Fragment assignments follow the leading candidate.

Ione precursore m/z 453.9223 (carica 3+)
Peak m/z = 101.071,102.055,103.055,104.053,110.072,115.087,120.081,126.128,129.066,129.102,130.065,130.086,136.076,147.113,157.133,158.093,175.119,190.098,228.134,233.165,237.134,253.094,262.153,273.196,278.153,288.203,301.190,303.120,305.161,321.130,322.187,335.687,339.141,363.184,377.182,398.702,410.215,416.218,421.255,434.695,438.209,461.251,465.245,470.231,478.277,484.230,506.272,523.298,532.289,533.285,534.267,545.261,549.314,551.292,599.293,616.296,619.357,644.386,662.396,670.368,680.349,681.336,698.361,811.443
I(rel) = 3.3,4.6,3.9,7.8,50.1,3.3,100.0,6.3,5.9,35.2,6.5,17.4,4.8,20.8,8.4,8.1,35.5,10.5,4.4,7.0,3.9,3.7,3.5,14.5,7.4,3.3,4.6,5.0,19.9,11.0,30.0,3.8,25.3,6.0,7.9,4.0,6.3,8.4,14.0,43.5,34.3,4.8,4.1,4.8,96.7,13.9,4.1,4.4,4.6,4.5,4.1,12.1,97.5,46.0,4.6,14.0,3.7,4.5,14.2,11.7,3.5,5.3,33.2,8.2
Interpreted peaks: {"y1 +R": 175.119, "y2 +F": 322.187, "y3 +V": 421.255, "y4 +G": 478.277, "y5 +A": 549.314, "y6 +L": 662.396, "b3 +NSH": 339.141, "b4 +V": 438.209, "b5 +L": 551.292, "b6 +F": 698.361, "b7 +L": 811.443, "y1-NH3": 158.093, "y2-NH3": 305.161, "y4-NH3": 461.251, "y5-NH3": 532.289, "b3-H2O": 321.130, "b5-H2O": 533.285, "b5-NH3": 534.267, "b6-H2O": 680.349, "b6-NH3": 681.336, "a4": 410.215, "a5": 523.298, "a6": 670.368, "internal AG-CO": 101.071, "internal AG": 129.066, "internal AGV": 228.134, "internal HV": 237.134, "imm. H": 110.072, "imm. F": 120.081}
Proposed sequence: NSHVLFLAGVFR
Conf.: very high, 99%
Elemental formula: C64H98N18O15; Precursor error: -0.6 ppm; Bond coverage: 9 of 11; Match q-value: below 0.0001; From protein: Coatomer subunit gamma (copg2, A0A8C4I4I6); Organism: Dicentrarchus labrax

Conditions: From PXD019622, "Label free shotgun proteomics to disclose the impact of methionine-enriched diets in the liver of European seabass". Sample organism: Dicentrarchus labrax. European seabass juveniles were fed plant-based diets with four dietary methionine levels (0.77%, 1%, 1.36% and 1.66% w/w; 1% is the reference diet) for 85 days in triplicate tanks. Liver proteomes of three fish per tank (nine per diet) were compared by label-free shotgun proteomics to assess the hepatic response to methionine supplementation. Conditions of this sample: material: liver; time: 85 days of feeding. For digestion, trypsin was used. Instrument | Q Exactive.